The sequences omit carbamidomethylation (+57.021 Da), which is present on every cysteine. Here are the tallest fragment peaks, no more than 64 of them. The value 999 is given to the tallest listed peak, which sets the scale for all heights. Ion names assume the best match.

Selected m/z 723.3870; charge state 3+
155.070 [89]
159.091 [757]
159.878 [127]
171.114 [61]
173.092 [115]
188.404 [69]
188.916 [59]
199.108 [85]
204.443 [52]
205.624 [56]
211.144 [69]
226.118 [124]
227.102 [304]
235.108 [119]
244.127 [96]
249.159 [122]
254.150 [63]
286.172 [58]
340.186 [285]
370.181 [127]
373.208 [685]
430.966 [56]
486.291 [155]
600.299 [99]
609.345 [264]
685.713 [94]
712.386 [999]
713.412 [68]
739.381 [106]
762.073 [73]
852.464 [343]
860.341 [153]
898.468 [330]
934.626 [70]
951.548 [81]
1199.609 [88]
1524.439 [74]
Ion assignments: 373.208 y_3, 486.291 y_4, 712.386 y_6, 898.468 y_7, 244.127 b_2, 739.381 b_7, 852.464 b_8, 1199.609 y_10-H2O, 226.118 b_2-H2O, 227.102 b_2-NH3, 171.114 VA internal, 173.092 AT internal, 211.144 PL internal, 340.186 PEL internal, 609.345 PMGPLL internal, 159.091 immonium W
Candidates:
1) DKPMGPLLVATFWPELPEK | 0.90
Mass error: +0.2 ppm | Bond coverage: 7 of 18 | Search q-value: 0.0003 | Taxon: Homo sapiens

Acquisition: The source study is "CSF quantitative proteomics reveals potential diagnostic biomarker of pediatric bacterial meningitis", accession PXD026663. The analysed material came from Homo sapiens. Experimental condition: material: cerebrospinal fluid. The sample was digested using trypsin. Instrument = Q Exactive. Note that fragments of known charge are reported as if singly charged.